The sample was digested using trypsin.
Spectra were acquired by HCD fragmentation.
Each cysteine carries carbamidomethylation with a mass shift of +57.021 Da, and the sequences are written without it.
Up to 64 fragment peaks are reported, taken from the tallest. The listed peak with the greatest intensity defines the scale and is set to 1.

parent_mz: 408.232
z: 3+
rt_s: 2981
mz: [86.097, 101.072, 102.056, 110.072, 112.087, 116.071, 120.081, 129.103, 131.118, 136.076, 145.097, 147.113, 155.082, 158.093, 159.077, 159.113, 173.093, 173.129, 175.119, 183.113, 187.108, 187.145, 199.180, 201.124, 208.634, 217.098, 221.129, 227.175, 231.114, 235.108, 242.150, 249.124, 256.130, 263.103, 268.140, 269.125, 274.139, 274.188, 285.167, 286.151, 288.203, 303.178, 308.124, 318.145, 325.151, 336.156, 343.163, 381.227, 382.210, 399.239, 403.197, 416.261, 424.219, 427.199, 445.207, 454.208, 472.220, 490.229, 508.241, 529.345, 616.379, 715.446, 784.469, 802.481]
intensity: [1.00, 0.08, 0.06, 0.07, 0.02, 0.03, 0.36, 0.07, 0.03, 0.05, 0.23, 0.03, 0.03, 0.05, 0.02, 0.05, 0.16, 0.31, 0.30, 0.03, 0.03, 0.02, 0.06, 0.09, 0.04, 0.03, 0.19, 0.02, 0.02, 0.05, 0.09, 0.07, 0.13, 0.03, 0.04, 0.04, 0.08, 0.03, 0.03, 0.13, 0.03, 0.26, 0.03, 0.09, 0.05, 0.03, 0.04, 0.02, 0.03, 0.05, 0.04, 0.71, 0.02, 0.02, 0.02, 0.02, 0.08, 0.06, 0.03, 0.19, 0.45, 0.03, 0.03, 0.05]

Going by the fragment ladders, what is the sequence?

For precursor m/z 408.232 and charge 3+: neutral mass 1221.674 Da.

y series from the C-terminal end, starting value H2O + H+ (19.018):
y1 175.119: +156.101 = R
y2 303.178: +128.059 = Q
y3 416.261: +113.083 = L/I
y4 529.345: +113.084 = L/I
y5 616.379: +87.034 = S
y6 715.446: +99.067 = V
y7 802.481: +87.035 = S
End of the y ladder to MH+: 420.20 = an open gap

b ladder, starting at 1.007 for a proton, read from the N-terminus:
b2 173.093: +172.086 = possibly A + T (order not shown)
b3 274.139: +101.046 = T
b5 508.241: +234.102 = possibly A + Y, or F + S, or H + P (order not shown)

The complement of y 802.481 lies 147.07 from b 274.139: F

Reading, N- to C-terminus: [gap 172.086]TFSVSLLQR (unresolved stretches are given as masses). L = Leu or Ile.

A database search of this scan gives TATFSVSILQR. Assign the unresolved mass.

172.086: TA, 172.085 by calculation
Its calculated mass is 1221.672 Da, and the precursor gives 1221.674.

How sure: 0.99
Fragment ions: L/I immonium = 86.097, Q immonium = 101.072, R-NH3 immonium = 112.087, F immonium = 120.081, a2 = 145.097, b2-H2O = 155.082, y1-NH3 = 158.093, internal-SV-CO = 159.113, b2 = 173.093, internal-SI-CO = 173.129, y1 = 175.119, internal-SI-H2O = 183.113, internal-SV = 187.108, internal-IL-CO = 199.180, internal-SI = 201.124, y3 2+ = 208.634, internal-FS-H2O = 217.098, internal-TF-CO = 221.129, internal-IL = 227.175, internal-TF-H2O = 231.114, internal-FS = 235.108, internal-LQ = 242.150, internal-TF = 249.124, b3-H2O = 256.130, b3 = 274.139, y2-H2O = 285.167, y2-NH3 = 286.151, y2 = 303.178, internal-TFS-H2O = 318.145, internal-TFS = 336.156, y3-NH3 = 399.239, b4-H2O = 403.197, y3 = 416.261, b5-H2O = 490.229, b5 = 508.241, y4 = 529.345, y5 = 616.379, y6 = 715.446, y7-H2O = 784.469, y7 = 802.481